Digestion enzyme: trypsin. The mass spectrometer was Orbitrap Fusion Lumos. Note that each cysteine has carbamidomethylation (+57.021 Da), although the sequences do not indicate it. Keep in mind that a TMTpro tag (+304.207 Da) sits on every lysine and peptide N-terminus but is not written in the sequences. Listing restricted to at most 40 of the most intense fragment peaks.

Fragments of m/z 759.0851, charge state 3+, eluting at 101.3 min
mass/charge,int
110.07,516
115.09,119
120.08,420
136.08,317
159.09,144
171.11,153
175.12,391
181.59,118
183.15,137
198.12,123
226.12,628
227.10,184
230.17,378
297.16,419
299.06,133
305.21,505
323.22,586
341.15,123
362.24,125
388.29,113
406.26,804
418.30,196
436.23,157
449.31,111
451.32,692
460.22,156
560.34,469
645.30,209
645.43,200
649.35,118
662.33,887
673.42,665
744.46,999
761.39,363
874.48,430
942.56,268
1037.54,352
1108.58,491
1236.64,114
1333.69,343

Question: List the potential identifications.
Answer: TPGLAPTPQAYLVPENFR [0.99]

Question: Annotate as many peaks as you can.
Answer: 175.12 (y1), 436.23 (y3), 662.33 (y5), 761.39 (y6), 874.48 (y7), 1037.54 (y8), 1108.58 (y9), 1236.64 (y10), 1333.69 (y11), 406.26 (b1), 560.34 (b3), 673.42 (b4), 744.46 (b5), 942.56 (b7), 645.30 (y5-17), 645.43 (a4), 171.11 (int GL), 198.12 (int PQ-28), 226.12 (int PQ), 227.10 (int PE), 297.16 (int PQA), 341.15 (int PEN), 460.22 (int PQAY), 120.08 (imm(F)), 136.08 (imm(Y)), 305.21 (intact tag)

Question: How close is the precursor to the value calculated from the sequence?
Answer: A theoretical m/z of 759.0850 puts the error at +0.1 ppm.